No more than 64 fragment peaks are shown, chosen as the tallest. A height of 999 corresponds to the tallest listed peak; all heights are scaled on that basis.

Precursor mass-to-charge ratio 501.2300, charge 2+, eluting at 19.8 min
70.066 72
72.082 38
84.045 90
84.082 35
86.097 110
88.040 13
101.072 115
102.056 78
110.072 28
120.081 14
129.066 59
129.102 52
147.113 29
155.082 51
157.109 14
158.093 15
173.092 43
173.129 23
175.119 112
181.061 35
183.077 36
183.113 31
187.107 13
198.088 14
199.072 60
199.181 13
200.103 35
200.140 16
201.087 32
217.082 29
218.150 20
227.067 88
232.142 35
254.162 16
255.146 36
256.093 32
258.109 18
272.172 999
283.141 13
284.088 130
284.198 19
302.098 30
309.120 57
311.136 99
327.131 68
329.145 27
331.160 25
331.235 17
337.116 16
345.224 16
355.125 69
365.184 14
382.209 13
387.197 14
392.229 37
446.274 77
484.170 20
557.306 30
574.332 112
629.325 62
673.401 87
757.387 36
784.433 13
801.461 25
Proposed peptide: EDGAELDPR
Certainty: 99%
Chemical formula: C40H64N12O18 | Theoretical neutral mass: 1000.4462 Da | Precursor error: -0.7 ppm | Explained intensity: 64% | Cleavages seen: 6 of 8 | Source protein: Methyltransferase type 11 domain-containing protein (FUG_LOCUS431678, A0A2H3FDY1) | Position in protein: 135-143 | Neutral mass: 1000.445 Da
Peak assignments: 175.12 (y1), 272.17 (y2), 387.20 (y3), 629.33 (y5), 757.39 (y7), 302.10 (b3), 157.11 (y1-H2O), 158.09 (y1-NH3), 254.16 (y2-H2O), 255.15 (y2-NH3), 227.07 (b2-H2O), 284.09 (b3-H2O), 355.13 (b4-H2O), 484.17 (b5-H2O), 102.06 (a1), 217.08 (a2), 101.07 (int(GA-CO)), 129.07 (int(GA)), 173.09 (int(AE-CO)), 183.08 (int(AE-H2O)), 201.09 (int(AE)), 258.11 (int(GAE)), 70.07 (Imm-P), 84.05 (Imm-E-H2O), 86.10 (Imm-L/I), 88.04 (Imm-D)

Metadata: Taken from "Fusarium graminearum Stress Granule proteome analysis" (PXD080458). Taxonomy: Fusarium graminearum. The sample: extract: stress granule-enriched fraction. The digestion used trypsin. The spectra were recorded on Q Exactive.